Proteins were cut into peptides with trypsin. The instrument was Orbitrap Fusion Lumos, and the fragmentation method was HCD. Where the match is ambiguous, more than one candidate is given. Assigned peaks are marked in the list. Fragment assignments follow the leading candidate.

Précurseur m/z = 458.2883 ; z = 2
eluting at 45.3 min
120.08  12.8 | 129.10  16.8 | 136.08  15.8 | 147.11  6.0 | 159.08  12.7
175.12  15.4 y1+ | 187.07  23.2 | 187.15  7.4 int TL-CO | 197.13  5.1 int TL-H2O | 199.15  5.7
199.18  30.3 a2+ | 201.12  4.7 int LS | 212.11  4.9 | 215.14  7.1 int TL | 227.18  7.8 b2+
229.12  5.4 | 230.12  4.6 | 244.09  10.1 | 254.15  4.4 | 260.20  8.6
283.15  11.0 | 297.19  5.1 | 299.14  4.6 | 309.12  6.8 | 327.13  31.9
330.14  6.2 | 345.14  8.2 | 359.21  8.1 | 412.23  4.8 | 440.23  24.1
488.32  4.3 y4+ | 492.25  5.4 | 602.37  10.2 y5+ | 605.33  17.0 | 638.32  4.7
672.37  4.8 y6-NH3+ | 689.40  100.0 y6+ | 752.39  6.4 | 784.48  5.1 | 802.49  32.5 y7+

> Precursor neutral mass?
Computed: 914.562 Da. Method: (m/z − 1.00728) × 2.

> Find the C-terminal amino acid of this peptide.
The residue is arginine (R).

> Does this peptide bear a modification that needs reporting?
None.

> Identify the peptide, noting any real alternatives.
ILSNTLVR
Certainty: high, 98%
Lower-ranked matches: nothing close

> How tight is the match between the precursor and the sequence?
The computed m/z is 458.2847; the error is therefore +7.8 ppm.

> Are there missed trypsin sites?
Missed cleavages: none.